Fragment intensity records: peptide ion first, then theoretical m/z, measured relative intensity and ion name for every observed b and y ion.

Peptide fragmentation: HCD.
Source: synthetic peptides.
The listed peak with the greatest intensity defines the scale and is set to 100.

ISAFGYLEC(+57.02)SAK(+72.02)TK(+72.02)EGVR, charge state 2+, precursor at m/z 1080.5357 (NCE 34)
Masse 175.119 Int. 91 "y1"
Masse 201.123 Int. 35 "b2"
Masse 272.160 Int. 35 "b3"
Masse 331.209 Int. 84 "y3"
Masse 460.251 Int. 36 "y4"
Masse 639.314 Int. 14 "b6"
Masse 660.367 Int. 50 "y5"
Masse 761.415 Int. 100 "y6"
Masse 842.914 Int. 39 "y13(2+)"
Masse 961.531 Int. 62 "y7"
Masse 1032.568 Int. 54 "y8"
Masse 1119.600 Int. 78 "y9"
Masse 1741.843 Int. 16 "y14"

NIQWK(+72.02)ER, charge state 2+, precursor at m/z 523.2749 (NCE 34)
Masse 175.119 Int. 31 "y1"
Masse 228.134 Int. 31 "b2"
Masse 304.162 Int. 11 "y2"
Masse 356.193 Int. 26 "b3"
Masse 504.278 Int. 5 "y3"
Masse 690.357 Int. 100 "y4"
Masse 818.416 Int. 55 "y5"

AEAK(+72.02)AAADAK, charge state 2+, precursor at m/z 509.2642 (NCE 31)
Masse 147.113 Int. 100 "y1"
Masse 201.087 Int. 80 "b2"
Masse 218.150 Int. 46 "y2"
Masse 272.124 Int. 14 "b3"
Masse 273.648 Int. 3 "y6(2+)"
Masse 333.177 Int. 8 "y3"
Masse 343.179 Int. 19 "b7(2+)"
Masse 373.706 Int. 15 "y7(2+)"
Masse 409.224 Int. 23 "y8(2+)"
Masse 436.211 Int. 14 "b9(2+)"
Masse 472.240 Int. 15 "b4"
Masse 475.251 Int. 39 "y5"
Masse 546.288 Int. 60 "y6"
Masse 614.314 Int. 16 "b6"
Masse 746.404 Int. 40 "y7"
Masse 817.441 Int. 61 "y8"
Masse 871.416 Int. 9 "b9"
Masse 946.484 Int. 2 "y9"

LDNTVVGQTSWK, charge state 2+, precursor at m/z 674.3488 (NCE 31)
Masse 147.113 Int. 65 "y1"
Masse 229.118 Int. 49 "b2"
Masse 333.192 Int. 15 "y2"
Masse 343.161 Int. 45 "b3"
Masse 420.224 Int. 19 "y3"
Masse 444.209 Int. 21 "b4"
Masse 452.748 Int. 1 "y8(2+)"
Masse 503.272 Int. 6 "y9(2+)"
Masse 521.272 Int. 18 "y4"
Masse 560.293 Int. 5 "y10(2+)"
Masse 649.330 Int. 2 "y5"
Masse 706.352 Int. 91 "y6"
Masse 805.420 Int. 100 "y7"
Masse 904.489 Int. 41 "y8"
Masse 1005.536 Int. 17 "y9"
Masse 1119.579 Int. 10 "y10"
Masse 1234.606 Int. 8 "y11"

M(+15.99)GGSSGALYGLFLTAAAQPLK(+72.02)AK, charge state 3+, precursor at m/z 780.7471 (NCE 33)
Masse 147.113 Int. 40 "y1"
Masse 218.150 Int. 10 "y2"
Masse 418.266 Int. 20 "y3"
Masse 531.350 Int. 9 "y4"
Masse 628.403 Int. 100 "y5"
Masse 827.499 Int. 32 "y7"
Masse 897.377 Int. 11 "b10"
Masse 898.536 Int. 39 "y8"
Masse 969.573 Int. 34 "y9"
Masse 1010.461 Int. 35 "b11"
Masse 1070.620 Int. 28 "y10"
Masse 1157.530 Int. 13 "b12"
Masse 1183.704 Int. 12 "y11"

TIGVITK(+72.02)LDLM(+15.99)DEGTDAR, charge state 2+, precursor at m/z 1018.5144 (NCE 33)
Masse 175.119 Int. 68 "y1"
Masse 215.139 Int. 61 "b2"
Masse 246.156 Int. 69 "y2"
Masse 272.160 Int. 100 "b3"
Masse 371.229 Int. 65 "b4"
Masse 484.313 Int. 11 "b5"
Masse 519.252 Int. 30 "y5"
Masse 648.295 Int. 68 "y6"
Masse 763.322 Int. 13 "y7"
Masse 882.938 Int. 9 "y15(2+)"
Masse 910.357 Int. 11 "y8"
Masse 1023.441 Int. 35 "y9"
Masse 1138.468 Int. 71 "y10"
Masse 1251.552 Int. 70 "y11"
Masse 1451.668 Int. 35 "y12"
Masse 1552.716 Int. 51 "y13"
Masse 1665.800 Int. 28 "y14"

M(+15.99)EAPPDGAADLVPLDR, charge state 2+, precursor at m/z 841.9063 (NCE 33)
Masse 175.119 Int. 31 "y1"
Masse 277.085 Int. 32 "b2"
Masse 348.122 Int. 38 "b3"
Masse 500.283 Int. 39 "y4"
Masse 599.351 Int. 5 "y5"
Masse 619.822 Int. 13 "y12(2+)"
Masse 668.349 Int. 100 "y13(2+)"
Masse 712.435 Int. 13 "y6"
Masse 827.462 Int. 4 "y7"
Masse 898.499 Int. 6 "y8"
Masse 1026.558 Int. 17 "y10"
Masse 1141.585 Int. 9 "y11"
Masse 1238.638 Int. 30 "y12"
Masse 1335.690 Int. 48 "y13"